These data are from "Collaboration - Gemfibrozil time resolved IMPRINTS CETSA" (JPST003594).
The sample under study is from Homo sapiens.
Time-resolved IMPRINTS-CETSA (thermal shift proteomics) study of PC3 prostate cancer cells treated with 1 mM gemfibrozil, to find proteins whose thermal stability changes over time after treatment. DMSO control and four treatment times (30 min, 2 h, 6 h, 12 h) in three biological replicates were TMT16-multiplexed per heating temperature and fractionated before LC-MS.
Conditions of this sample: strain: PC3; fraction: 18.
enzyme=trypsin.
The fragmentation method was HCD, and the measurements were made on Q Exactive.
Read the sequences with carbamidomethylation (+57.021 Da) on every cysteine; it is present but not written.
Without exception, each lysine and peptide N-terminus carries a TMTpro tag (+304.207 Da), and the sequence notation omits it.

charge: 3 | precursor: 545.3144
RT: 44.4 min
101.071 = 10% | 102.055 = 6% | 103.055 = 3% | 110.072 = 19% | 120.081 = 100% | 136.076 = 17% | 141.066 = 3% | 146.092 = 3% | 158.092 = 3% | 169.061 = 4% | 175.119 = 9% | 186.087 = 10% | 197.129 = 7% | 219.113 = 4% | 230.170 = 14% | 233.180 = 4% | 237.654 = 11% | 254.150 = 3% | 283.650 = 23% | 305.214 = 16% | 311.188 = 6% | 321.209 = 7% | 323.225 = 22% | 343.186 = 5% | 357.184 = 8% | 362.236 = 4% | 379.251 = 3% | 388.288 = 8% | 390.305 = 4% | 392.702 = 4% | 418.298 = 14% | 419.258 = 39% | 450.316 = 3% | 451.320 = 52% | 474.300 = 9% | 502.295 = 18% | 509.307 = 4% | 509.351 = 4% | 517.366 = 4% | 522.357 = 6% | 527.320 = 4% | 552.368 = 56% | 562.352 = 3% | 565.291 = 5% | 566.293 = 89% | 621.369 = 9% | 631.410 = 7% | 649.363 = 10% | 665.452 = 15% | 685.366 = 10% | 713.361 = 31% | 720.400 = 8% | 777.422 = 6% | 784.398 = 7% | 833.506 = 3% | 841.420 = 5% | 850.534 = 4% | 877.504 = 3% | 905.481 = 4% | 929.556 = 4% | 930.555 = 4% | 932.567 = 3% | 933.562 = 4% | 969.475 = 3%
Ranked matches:
1. GGM[+15.9949]FAGQLTK (confidence 99%)
Calculated mass: 1632.9155 Da | Mass error: +3.6 ppm | Intensity explained: 64% | Cleavages seen: 9 of 9 | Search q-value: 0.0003 | Protein's organism: Homo sapiens | Neutral mass: 1632.921 Da | Order not shown by the fragments: none
Assigned peaks:
120.081  immonium F
566.293  b3
552.368  y2
451.320  y1
419.258  b2
713.361  b4
502.295  b3-CH4SO
305.214  whole tag
665.452  y3
649.363  b4-CH4SO
685.366  a4
186.087  internal-GQ
101.071  immonium Q
720.400  b5-CH4SO
784.398  b5
777.422  b6-CH4SO
841.420  b6
850.534  y5
905.481  b7-CH4SO
219.113  internal-FA
362.236  b1
969.475  b7
158.092  internal-GQ-CO
833.506  y5-NH3